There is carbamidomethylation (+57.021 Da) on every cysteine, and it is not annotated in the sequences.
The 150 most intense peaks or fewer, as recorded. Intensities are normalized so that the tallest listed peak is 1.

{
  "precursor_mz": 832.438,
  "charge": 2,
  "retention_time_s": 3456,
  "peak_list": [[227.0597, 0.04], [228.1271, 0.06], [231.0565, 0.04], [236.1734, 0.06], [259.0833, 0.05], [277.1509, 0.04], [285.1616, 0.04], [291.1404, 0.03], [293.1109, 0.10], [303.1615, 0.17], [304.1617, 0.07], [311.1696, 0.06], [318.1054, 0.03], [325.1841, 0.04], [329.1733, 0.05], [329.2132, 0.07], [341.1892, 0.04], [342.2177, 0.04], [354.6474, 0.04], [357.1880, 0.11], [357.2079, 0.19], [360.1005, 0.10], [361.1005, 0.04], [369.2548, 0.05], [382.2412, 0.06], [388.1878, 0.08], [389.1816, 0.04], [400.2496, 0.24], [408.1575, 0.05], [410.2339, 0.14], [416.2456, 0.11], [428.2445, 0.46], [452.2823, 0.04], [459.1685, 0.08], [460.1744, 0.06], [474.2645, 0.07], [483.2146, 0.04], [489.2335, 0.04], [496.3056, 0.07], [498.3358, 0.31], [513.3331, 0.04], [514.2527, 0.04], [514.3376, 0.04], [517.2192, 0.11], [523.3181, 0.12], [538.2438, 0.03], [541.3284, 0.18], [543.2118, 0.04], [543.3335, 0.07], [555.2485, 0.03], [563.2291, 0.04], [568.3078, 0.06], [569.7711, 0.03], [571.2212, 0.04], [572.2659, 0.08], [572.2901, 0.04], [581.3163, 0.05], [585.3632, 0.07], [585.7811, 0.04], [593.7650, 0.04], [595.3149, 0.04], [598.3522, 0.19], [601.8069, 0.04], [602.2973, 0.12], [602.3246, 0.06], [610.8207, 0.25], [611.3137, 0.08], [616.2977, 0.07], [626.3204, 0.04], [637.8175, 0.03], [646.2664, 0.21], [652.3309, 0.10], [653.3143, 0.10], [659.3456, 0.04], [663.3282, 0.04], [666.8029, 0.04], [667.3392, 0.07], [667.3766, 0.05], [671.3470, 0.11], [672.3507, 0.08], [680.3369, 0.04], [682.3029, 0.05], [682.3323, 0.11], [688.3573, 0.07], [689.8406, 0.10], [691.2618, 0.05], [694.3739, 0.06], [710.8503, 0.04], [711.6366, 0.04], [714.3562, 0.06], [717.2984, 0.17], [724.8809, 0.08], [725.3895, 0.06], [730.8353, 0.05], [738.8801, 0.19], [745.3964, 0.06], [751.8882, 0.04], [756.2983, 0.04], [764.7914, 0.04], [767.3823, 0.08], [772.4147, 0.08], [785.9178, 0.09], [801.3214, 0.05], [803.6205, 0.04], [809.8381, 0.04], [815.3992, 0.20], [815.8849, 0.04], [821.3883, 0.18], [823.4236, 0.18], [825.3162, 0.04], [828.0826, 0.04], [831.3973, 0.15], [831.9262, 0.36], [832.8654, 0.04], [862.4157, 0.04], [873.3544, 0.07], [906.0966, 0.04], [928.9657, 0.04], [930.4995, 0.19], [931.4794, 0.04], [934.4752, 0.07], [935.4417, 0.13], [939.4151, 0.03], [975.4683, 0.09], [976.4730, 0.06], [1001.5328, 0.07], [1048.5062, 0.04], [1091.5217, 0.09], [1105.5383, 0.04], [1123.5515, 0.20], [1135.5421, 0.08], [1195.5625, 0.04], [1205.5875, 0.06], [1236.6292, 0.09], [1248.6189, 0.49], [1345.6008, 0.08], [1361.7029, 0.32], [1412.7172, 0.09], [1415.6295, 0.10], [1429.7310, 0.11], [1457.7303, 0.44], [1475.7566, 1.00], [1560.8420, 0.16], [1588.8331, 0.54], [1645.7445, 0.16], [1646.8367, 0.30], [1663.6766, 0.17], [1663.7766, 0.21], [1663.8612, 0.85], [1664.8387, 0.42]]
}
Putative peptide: ATVGVIGNGDHNLINIG
Probability correct: 99%
Also possible: none found
Mods: none
Formula: C71H118N22O24
Theoretical neutral mass: 1662.8689 Da
Bonds covered: 9 of 16
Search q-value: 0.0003
Termini: one end was not made by the enzyme
Order not fixed by the main ion series: A1-G4, N8-N12
Fragment assignments:
303.1615 → y3
416.2456 → y4
1123.5515 → y11
1236.6292 → y12
329.1733 → b4
428.2445 → b5
541.3284 → b6
598.3522 → b7
1135.5421 → b12
1248.6189 → b13
1361.7029 → b14
1475.7566 → b15
1588.8331 → b16
934.4752 → y9-H2O
935.4417 → y9-NH3
1048.5062 → y10-H2O
1105.5383 → y11-H2O
659.3456 → y13-H2O++
688.3573 → y14-NH3++
311.1696 → b4-H2O
410.2339 → b5-H2O
523.3181 → b6-H2O
694.3739 → b8-H2O
616.2977 → b13-NH3++
1457.7303 → b15-H2O
785.9178 → b16-H2O++
400.2496 → a5
513.3331 → a6
1560.8420 → a16
823.4236 → p-H2O++
1663.8612 → p
357.2079 → int. TVGV
304.1617 → y3 M+1

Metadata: The peptides result from digestion with trypsin.